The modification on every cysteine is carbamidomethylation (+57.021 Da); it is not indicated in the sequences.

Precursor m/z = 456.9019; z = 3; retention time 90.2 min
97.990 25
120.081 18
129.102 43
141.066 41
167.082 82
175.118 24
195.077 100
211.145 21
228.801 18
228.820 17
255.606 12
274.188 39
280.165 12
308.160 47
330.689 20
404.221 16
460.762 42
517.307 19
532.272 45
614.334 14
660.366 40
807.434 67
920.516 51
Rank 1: AS[Phospho]PIIFKEEVR
Certainty: high
Mods: phosphorylation on S2
Formula: C59H98N15O20P
Monoisotopic mass: 1367.6850 Da
Matched intensity: 54%
Bonds covered: 7 of 10
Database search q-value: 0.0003
Species: Caenorhabditis elegans
Fragment annotation: 175.118 y1; 274.188 y2; 532.272 y4; 660.366 y5; 330.689 y5²⁺; 807.434 y6; 404.221 y6²⁺; 920.516 y7; 460.762 y7²⁺; 517.307 y8²⁺; 141.066 b2-H3PO4; 211.145 int PI; 120.081 imm. F

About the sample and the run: Species of origin: Caenorhabditis elegans. Experimental condition: material: whole animals, neuronal proteins labelled by TurboID; genotype: pan-neuronal pkc-1(A160E) gain of function; pan-neuronal TurboID; time: young adult; extract: streptavidin-enriched proteins, phosphopeptides. The proteins were cleaved with trypsin. These are HCD spectra acquired on Q Exactive HF.